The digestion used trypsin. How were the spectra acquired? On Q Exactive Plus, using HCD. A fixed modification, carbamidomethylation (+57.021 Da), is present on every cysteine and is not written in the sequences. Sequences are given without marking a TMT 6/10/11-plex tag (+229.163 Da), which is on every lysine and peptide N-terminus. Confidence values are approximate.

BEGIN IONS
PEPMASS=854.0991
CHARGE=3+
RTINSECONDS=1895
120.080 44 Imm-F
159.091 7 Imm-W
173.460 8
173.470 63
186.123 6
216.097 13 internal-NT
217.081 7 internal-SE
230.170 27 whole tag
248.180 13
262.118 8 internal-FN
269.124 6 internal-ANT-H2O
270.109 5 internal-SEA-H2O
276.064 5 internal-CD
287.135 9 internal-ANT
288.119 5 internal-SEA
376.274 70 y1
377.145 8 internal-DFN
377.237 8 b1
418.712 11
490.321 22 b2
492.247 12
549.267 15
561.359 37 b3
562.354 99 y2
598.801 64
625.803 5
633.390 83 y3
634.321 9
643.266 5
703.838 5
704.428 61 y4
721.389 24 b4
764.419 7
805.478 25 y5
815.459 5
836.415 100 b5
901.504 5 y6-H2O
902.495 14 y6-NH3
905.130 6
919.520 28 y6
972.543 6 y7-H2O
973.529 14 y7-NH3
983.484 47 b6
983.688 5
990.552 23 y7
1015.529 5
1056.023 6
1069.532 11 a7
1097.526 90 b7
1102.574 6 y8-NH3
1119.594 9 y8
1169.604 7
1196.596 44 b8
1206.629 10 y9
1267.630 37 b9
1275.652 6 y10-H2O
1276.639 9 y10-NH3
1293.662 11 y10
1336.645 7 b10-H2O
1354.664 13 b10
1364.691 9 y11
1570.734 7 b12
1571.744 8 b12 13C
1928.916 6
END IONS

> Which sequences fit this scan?
* FIACDFNVASSEANTAAWK, probability 99%

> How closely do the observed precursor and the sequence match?
The calculated m/z comes out at 854.1017, for an error of -3.1 ppm.

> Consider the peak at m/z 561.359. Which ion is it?
That's b3 at m/z 561.359, in other words the first 3 residues (FIA), charge 1+.

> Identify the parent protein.
AB hydrolase-1 domain-containing protein (CTHT_0007740, G0RYS6, Chaetomium thermophilum), residues 392 to 410.